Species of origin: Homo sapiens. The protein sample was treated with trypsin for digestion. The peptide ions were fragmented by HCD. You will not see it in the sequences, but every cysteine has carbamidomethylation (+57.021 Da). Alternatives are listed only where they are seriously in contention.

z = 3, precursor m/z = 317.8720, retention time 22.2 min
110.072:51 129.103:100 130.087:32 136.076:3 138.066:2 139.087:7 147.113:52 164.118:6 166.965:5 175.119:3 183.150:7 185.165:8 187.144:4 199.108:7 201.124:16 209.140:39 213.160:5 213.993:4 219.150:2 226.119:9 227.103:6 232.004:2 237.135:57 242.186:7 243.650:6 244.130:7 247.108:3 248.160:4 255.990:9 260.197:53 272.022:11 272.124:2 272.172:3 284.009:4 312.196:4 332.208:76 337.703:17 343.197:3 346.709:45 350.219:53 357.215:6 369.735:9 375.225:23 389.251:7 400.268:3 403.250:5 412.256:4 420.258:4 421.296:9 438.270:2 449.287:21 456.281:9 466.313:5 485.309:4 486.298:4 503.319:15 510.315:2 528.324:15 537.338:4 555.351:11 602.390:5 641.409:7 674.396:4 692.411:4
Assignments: 147.113 y1 +K; 260.197 y2 +I; 375.225 y3 +D; 503.319 y4 +K; 602.390 y5 +V; 237.135 b2 +HV; 350.219 b3 +L; 449.287 b4 +V; 692.411 b6 +KD; 346.709 b6^2; 403.250 b7^2 +I; 129.103 y1-H2O; 130.087 y1-NH3; 242.186 y2-H2O; 357.215 y3-H2O; 485.309 y4-H2O; 243.650 y4-NH3^2; 332.208 b3-H2O; 674.396 b6-H2O; 337.703 b6-H2O^2; 209.140 a2; 421.296 a4; 312.196 precursor-NH3^3; 185.165 internal-VL-CO; 213.160 internal-VL; 244.130 internal-KD; 343.197 internal-VKD; 456.281 internal-LVKD; 110.072 immonium H
Best hit: HVLVKDIK - confident, 99%
Modifications: none
Chemical formula: C44H78N12O11
Monoisotopic mass: 950.5913 Da
Precursor error: +3.0 ppm
Intensity explained: 79%
Bonds covered: 6 of 7
Protein match: AMSH-like protease (STAMBPL1, Q96FJ0)
Organism: Homo sapiens
Residues the ladder does not order: H1-V2